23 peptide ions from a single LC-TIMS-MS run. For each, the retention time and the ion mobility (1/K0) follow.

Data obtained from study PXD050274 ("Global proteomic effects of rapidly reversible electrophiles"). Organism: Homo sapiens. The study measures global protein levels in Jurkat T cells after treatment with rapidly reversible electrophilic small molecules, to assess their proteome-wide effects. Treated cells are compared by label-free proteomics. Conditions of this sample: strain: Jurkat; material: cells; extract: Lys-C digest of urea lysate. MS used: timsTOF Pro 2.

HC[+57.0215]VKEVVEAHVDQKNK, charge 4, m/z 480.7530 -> 1/K0 0.786, RT 16.6 min
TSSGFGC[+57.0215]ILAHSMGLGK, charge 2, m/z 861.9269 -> 1/K0 1.166, RT 37.5 min
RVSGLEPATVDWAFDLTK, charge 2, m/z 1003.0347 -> 1/K0 1.173, RT 41.6 min
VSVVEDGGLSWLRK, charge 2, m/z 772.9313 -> 1/K0 1.060, RT 34.7 min
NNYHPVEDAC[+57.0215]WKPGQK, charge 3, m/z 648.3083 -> 1/K0 0.913, RT 21.5 min
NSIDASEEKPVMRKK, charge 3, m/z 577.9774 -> 1/K0 0.782, RT 15.1 min
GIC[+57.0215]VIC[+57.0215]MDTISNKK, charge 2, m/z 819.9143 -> 1/K0 1.083, RT 30.2 min
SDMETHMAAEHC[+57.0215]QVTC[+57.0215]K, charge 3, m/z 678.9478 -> 1/K0 0.902, RT 18.5 min
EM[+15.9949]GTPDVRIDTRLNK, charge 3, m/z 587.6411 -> 1/K0 0.854, RT 23.6 min
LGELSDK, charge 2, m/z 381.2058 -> 1/K0 0.735, RT 18.6 min
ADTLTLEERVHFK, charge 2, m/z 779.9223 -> 1/K0 1.056, RT 27.7 min
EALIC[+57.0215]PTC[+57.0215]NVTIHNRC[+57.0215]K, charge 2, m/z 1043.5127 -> 1/K0 1.168, RT 23.9 min
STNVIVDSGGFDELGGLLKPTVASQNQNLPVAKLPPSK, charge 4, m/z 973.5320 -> 1/K0 1.146, RT 42.1 min
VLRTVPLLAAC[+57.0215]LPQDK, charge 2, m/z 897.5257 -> 1/K0 1.127, RT 35.7 min
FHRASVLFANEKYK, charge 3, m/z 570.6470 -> 1/K0 0.892, RT 21.8 min
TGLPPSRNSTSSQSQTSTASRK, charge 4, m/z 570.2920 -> 1/K0 0.816, RT 13.5 min
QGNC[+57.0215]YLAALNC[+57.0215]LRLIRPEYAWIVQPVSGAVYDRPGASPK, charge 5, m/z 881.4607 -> 1/K0 1.116, RT 46.4 min
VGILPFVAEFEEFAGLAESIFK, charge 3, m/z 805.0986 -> 1/K0 1.037, RT 56.7 min
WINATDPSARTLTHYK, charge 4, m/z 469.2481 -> 1/K0 0.788, RT 26.1 min
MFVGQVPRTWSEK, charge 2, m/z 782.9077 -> 1/K0 1.075, RT 29.9 min
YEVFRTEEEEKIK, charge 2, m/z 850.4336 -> 1/K0 1.071, RT 23.3 min
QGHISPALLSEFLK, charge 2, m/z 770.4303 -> 1/K0 1.048, RT 40.6 min
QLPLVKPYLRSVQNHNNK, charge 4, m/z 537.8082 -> 1/K0 0.825, RT 25.7 min